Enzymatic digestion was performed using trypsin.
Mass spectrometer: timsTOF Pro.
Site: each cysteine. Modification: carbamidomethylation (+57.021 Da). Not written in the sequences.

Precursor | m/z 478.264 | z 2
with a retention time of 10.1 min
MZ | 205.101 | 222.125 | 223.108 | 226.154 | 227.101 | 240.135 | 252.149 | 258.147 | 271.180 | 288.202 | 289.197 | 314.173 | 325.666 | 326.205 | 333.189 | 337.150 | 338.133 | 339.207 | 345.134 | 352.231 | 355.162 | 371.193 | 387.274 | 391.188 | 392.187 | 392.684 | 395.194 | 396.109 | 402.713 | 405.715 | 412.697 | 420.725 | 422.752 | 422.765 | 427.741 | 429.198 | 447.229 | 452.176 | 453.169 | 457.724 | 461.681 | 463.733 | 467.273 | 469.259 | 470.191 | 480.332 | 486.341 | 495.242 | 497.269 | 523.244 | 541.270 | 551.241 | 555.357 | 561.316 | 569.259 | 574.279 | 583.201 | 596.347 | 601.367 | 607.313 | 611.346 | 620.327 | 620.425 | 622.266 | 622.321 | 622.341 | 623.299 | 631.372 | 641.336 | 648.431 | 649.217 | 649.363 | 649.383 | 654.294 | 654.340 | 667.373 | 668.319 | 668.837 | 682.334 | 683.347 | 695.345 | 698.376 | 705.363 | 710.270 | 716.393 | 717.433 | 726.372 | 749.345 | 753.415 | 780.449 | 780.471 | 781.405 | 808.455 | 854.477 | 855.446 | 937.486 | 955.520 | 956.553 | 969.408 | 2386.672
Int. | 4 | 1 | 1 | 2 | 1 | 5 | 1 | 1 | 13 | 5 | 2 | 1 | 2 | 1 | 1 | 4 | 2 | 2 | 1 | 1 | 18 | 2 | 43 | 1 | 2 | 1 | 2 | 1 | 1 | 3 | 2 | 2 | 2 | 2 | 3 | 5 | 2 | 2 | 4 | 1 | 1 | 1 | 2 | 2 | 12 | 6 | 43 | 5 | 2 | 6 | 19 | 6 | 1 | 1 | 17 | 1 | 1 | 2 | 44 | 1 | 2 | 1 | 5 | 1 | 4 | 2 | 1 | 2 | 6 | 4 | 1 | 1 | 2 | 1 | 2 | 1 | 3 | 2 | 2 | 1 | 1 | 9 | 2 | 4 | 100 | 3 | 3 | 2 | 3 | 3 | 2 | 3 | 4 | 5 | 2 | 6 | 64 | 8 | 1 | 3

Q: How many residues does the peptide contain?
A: Residue count: 9.

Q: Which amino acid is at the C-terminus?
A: Arginine, i.e. R.

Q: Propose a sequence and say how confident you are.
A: PAADDVVIR
Confidence in the match: 99%
Also possible: -

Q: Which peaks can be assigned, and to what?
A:
222.125  b(3)-H2O
240.135  b(3)
271.180  y(2)-NH3
288.202  y(2)
314.173  int DVV
337.150  b(4)-H2O
355.162  b(4)
387.274  y(3)
420.725  y(8)-H2O++
429.198  int DDVV
452.176  b(5)-H2O
469.259  precursor-H2O++
470.191  b(5)
486.341  y(4)
551.241  b(6)-H2O
569.259  b(6)
601.367  y(5)
668.319  b(7)
698.376  y(6)-H2O
716.393  y(6)
753.415  a(8)
781.405  b(8)
955.520  precursor